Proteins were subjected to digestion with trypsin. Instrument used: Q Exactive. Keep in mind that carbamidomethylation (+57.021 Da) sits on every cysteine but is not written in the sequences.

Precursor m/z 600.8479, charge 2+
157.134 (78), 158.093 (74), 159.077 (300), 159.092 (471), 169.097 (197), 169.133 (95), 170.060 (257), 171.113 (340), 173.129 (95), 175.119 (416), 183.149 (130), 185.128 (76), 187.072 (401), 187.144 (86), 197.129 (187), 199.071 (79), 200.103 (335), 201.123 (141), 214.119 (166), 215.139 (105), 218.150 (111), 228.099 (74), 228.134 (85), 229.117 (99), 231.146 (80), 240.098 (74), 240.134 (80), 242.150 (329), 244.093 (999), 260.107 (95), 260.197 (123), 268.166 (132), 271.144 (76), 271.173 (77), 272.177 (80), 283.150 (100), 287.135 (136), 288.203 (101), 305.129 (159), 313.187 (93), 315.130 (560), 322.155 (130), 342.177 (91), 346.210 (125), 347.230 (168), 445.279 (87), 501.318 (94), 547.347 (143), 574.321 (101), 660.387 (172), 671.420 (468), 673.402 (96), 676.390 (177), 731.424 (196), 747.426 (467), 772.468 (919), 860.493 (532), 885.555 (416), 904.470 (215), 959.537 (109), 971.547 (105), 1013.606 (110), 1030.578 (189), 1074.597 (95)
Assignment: DAGAITGLNVLR selected as M+1 - 90%
Modified residues: none | Formula: C51H90N16O17 | Calculated monoisotopic mass: 1198.6670 Da
Ion assignments: 158.093 = y1-NH3, 159.077 = a2, 175.119 = y1, 187.072 = b2, 200.103 = internal-AGA, 244.093 = b3, 271.173 = y2-NH3, 287.135 = a4, 288.203 = y2, 313.187 = internal-AGAI, 315.130 = b4, 501.318 = y4, 671.420 = y6, 772.468 = y7, 885.555 = y8, 1013.606 = y10
Another precursor seems to contribute: AVAVEAGMLALR (2+), giving 171.113 = b2, 242.150 = b3, 660.387 = y6, 731.424 = y7, 959.537 = y9, 1030.578 = y10